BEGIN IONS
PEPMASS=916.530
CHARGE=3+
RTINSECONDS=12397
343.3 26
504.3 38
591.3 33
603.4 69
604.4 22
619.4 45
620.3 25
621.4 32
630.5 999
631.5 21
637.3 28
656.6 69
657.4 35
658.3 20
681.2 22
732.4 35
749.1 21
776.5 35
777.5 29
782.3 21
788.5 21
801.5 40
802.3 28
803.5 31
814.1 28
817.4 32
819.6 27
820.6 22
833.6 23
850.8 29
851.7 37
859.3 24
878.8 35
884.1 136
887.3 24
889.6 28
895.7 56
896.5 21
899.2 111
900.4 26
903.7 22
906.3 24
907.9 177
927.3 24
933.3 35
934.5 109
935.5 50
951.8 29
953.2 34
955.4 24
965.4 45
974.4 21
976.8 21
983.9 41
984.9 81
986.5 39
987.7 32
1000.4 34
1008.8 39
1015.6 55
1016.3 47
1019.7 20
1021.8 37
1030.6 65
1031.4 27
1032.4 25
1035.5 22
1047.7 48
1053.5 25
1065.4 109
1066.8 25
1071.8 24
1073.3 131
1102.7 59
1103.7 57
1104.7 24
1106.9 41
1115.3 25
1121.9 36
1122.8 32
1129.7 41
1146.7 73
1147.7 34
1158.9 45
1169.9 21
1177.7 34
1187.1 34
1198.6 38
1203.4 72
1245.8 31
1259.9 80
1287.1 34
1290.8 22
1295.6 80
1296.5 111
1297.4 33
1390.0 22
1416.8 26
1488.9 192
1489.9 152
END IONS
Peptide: [+229.1629]-LFEISDIVVQDPSK[+229.1629]DVGAK[+229.1629]
Probability: 99%
Other contenders: none
Mods: a TMT 6/10/11-plex tag on the N-terminus, a TMT 6/10/11-plex tag on K14 and a TMT 6/10/11-plex tag on K19
Calculated mass: 2746.5725 Da
Precursor neutral mass: 2746.568 Da
Stretches of unproven order: F2-E3, Q10-D11, P12-D15, G17-K19
Peak labels: b1 at 343.3, y3 at 504.3, y4 at 603.4, y4 iso1 at 604.4, b3 at 619.4, y8++ at 630.5, b4 at 732.4, b5 at 819.6, y13++ at 907.9, b6 at 934.5, b6 iso1 at 935.5, b7 at 1047.7, y16++ at 1065.4, b15++ at 1073.3, b8 at 1146.7, b8 iso1 at 1147.7, b9 at 1245.8, y8 at 1259.9, b11 at 1488.9, b11 iso1 at 1489.9

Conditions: Material from Rattus norvegicus was analysed. Recorded for this sample: strain: Han Wistar (RjHan:WI); time: 12 weeks on diet; diet: CDAA and CSAA animals mixed in one TMT plex. Protein cleavage by trypsin. Instrument used: Orbitrap Fusion Lumos. Fragmentation used: CID. Expect fragment mass errors of up to 0.5 m/z.